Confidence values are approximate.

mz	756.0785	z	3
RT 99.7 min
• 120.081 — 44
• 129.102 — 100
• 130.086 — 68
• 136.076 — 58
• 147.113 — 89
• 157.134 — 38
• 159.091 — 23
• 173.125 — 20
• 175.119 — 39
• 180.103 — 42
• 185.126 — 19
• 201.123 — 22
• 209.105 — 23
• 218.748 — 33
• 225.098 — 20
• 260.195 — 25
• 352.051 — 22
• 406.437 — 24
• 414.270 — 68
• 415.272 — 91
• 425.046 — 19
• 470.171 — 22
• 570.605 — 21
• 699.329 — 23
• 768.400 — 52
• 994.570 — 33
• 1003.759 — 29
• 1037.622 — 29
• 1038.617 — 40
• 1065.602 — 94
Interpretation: ALSQRPDILAHYELEQAALK (prob. 90%)
Modifications: none | Molecular formula: C101H164N28O31 | Calculated mass: 2265.2117 Da | Bonds covered: 6 of 19 | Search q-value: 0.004 | Source protein: Protein CyaE (PMI1266, B4F2W1) | Location: 294-313 | Taxon: Proteus mirabilis | Precursor neutral mass: 2265.214 Da | Residues the ladder does not order: A1-L2, S3-D7, H11-A18
Fragment assignments: y1 (147.113), y2 (260.195), b2 (185.126), b7 (768.400), b9 (994.570), b10 (1065.602), y1-H2O (129.102), y1-NH3 (130.086), a2 (157.134), Imm-Y (136.076)

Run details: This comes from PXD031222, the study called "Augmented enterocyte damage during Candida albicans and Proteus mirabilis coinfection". The study's record names Candida albicans and Proteus mirabilis HI4320. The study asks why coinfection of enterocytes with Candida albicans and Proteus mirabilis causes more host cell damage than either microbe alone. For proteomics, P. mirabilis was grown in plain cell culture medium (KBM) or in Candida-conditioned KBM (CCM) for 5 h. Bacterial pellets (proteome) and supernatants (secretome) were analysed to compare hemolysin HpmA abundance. Enzymatic digestion was performed using trypsin. Measured on Q Exactive HF.